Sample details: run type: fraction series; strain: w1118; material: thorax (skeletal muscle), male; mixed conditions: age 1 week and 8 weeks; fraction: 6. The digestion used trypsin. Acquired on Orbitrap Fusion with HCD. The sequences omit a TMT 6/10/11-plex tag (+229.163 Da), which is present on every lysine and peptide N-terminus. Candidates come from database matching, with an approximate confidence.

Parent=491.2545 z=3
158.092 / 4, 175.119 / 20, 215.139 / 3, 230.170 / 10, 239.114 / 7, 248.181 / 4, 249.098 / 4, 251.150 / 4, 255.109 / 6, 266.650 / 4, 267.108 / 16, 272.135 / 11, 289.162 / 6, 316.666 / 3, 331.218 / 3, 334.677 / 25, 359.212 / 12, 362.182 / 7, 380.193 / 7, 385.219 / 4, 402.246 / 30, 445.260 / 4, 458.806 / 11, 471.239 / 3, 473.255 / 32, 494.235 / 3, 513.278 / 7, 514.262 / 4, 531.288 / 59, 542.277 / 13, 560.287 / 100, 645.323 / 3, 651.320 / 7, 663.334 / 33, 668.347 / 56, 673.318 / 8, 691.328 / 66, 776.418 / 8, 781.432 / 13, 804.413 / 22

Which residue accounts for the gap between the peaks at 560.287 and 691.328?
The interval measures 131.041 and matches methionine (M), residue mass 131.040.

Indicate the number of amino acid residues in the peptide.
10 amino acid residues.

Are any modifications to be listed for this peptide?
No, none to report.

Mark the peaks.
175.119 is y1; 289.162 is y2; 402.246 is y3; 531.288 is y4; 668.347 is y5; 334.677 is y5++; 781.432 is y6; 359.212 is b1; 473.255 is b2; 560.287 is b3; 691.328 is b4; 804.413 is b5; 471.239 is b6++; 158.092 is y1-NH3; 272.135 is y2-NH3; 385.219 is y3-NH3; 513.278 is y4-H2O; 514.262 is y4-NH3; 651.320 is y5-NH3; 542.277 is b3-H2O; 673.318 is b4-H2O; 331.218 is a1; 445.260 is a2; 663.334 is a4; 776.418 is a5; 239.114 is internal HE-CO; 249.098 is internal HE-H2O; 251.150 is internal IH; 267.108 is internal HE; 362.182 is internal IHE-H2O; 380.193 is internal IHE; 494.235 is internal HELN; 230.170 is whole tag

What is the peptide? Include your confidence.
#1 ENSMIHELNR	99%

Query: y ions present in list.
y1, y2, y3, y4, y5 and y6.

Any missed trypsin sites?
None.

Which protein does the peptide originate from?
DSec61alpha (Sec61alpha, Q8STG9), residues 406 to 415; number of other genes with the same peptide: 1.